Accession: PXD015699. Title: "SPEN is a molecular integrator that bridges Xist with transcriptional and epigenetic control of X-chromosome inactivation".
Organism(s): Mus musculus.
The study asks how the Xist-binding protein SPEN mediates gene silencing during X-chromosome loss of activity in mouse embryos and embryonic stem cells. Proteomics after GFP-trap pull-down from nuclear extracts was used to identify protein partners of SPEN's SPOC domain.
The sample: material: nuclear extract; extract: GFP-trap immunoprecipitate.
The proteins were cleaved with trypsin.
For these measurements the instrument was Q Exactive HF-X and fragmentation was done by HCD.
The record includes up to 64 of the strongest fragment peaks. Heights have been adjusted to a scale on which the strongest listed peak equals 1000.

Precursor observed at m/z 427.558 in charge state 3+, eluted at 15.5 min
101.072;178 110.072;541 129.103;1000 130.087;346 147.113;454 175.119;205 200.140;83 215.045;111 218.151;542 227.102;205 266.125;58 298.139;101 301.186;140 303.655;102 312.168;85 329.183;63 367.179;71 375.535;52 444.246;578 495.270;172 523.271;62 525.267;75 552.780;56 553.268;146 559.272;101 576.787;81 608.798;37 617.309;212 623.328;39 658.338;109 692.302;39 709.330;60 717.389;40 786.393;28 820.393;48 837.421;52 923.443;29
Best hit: KTQHQVDPEAK, firm, 99%
Monoisotopic mass: 1279.6521 Da | Intensity explained: 79% | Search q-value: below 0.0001 | Protein's organism: Mus musculus | Neutral mass: 1279.652 Da
Peaks accounted for: [(147.11, "y1"), (218.15, "y2"), (444.25, "y4"), (559.27, "y5"), (658.34, "y6"), (786.39, "y7"), (576.79, "y10^2+"), (495.27, "b4"), (623.33, "b5"), (312.17, "b5^2+"), (837.42, "b7"), (129.10, "y1-18"), (130.09, "y1-17"), (200.14, "y2-18"), (329.18, "y3-18"), (303.66, "b5-17^2+"), (820.39, "b7-17"), (227.10, "internal-PE"), (266.13, "internal-QH"), (298.14, "internal-PEA"), (101.07, "Imm-Q"), (110.07, "Imm-H")]